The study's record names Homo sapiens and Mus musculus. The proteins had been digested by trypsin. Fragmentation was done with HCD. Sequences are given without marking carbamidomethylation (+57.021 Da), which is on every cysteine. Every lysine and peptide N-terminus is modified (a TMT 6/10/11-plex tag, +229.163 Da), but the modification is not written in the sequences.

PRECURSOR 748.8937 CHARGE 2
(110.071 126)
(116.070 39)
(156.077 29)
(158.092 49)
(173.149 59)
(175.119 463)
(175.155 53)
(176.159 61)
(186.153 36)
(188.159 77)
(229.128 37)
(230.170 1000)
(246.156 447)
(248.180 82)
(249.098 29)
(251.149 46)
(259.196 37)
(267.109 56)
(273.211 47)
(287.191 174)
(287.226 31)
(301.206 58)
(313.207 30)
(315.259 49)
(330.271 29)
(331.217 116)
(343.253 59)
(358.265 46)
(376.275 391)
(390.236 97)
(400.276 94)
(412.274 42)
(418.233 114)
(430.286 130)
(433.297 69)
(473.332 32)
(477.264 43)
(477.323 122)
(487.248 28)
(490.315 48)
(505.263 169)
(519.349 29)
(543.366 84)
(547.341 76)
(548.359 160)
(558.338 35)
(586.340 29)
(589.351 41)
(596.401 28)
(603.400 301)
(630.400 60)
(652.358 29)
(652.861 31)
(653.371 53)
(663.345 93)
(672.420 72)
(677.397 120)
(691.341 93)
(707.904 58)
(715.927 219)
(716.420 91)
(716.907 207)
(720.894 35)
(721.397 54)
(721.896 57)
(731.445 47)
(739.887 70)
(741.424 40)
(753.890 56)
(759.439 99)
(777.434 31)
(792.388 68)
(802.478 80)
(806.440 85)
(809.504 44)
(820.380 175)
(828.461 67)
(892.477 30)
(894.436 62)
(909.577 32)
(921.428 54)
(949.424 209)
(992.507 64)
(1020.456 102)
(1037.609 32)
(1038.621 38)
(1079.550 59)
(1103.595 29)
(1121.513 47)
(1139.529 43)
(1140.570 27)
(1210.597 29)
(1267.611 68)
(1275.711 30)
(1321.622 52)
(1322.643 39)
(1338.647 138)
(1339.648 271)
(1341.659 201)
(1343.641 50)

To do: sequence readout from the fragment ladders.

The precursor m/z of 748.8937 at charge 2+ translates to a neutral mass of 1495.773 Da.

The y series is read from the C-terminus and starts from water plus a proton (19.018):
y1 376.275: +357.257 = K(+229.16)
y2 477.323: +101.048 = T
y3 548.359: +71.036 = A
y4 677.397: +129.038 = E
y5 806.440: +129.043 = E
y6 992.507: +186.067 = W
y7 1079.550: +87.043 = S
y8 1210.597: +131.047 = M
The gap from the last y ion to the whole peptide (MH+) is 286.18, which corresponds to G with the terminal +229.16

b series (read from the N-terminus; start 1.007, a proton):
b1 287.191: +286.184 = G with the terminal +229.16
b2 418.233: +131.042 = M
b3 505.263: +87.030 = S
b4 691.341: +186.078 = W
b5 820.380: +129.039 = E
b6 949.424: +129.044 = E
b7 1020.456: +71.032 = A
b8 1121.513: +101.057 = T
Interval from the last b ion to the full peptide (MH+ less H2O): 357.26 = K(+229.16)

matched_peptide = GMSWEEATK; calculated_mass = 1495.775 Da.

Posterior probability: 99%
What each peak is:
- intact tag, 230.170
- a1+, 259.196
- b1+, 287.191
- y1-H2O+, 358.265
- y1+, 376.275
- a2+, 390.236
- b2+, 418.233
- a3+, 477.264
- y2+, 477.323
- b3-H2O+, 487.248
- b3+, 505.263
- y3+, 548.359
- a4+, 663.345
- y4+, 677.397
- b4+, 691.341
- p-H2O++, 739.887
- a5+, 792.388
- y5+, 806.440
- b5+, 820.380
- a6+, 921.428
- b6+, 949.424
- y6+, 992.507
- b7+, 1020.456
- y7+, 1079.550
- b8+, 1121.513
- y8+, 1210.597